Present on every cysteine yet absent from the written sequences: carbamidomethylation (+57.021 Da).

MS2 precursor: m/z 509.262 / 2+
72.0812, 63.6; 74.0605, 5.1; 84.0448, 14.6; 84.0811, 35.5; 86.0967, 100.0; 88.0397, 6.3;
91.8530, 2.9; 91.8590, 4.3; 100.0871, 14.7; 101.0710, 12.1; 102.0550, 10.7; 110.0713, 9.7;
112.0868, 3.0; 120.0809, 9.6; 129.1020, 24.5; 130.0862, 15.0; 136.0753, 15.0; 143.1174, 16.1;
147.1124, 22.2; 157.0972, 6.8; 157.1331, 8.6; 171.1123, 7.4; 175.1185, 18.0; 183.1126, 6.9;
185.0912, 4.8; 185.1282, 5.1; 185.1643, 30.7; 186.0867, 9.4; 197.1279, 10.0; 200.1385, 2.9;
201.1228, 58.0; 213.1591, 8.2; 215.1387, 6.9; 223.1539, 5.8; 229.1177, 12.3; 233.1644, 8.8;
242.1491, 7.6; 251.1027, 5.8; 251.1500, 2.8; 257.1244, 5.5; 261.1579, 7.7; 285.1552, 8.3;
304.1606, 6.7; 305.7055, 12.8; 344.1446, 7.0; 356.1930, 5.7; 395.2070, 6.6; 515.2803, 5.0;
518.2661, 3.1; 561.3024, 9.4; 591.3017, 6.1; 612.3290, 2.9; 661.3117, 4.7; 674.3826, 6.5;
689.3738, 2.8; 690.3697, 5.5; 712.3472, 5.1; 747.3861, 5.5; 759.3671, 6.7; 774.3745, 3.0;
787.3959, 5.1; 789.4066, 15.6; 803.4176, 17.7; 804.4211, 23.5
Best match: DLDIEERK [0.95]
Modifications: none
Calculated monoisotopic mass: 1016.5138 Da
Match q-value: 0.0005
Protein match: Coupling of ubiquitin conjugation to ER degradation protein 1 (CUE1, P38428)
Taxon: Saccharomyces cerevisiae
Precursor neutral mass: 1016.509 Da
Matched peaks:
84.0448  imm(E-H2O)
84.0811  imm(K-NH3)
86.0967  imm(L/I)
88.0397  a1
102.0550  imm(E)
112.0868  imm(R-NH3)
129.1020  y1-H2O
130.0862  y1-NH3
147.1124  y1
201.1228  a2
229.1177  b2
344.1446  b3
395.2070  y6(2+)
561.3024  y4
674.3826  y5
789.4066  y6

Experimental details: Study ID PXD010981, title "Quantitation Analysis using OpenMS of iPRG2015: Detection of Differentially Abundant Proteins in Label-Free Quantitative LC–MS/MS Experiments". The sample is from Saccharomyces cerevisiae. The sample: strain: S288c (ATCC 204508); material: tryptic digest of whole cells with spiked-in protein digests; spike-in mixture: sample 1. Protease used: trypsin. Fragmentation was carried out by HCD, with Q Exactive as the instrument.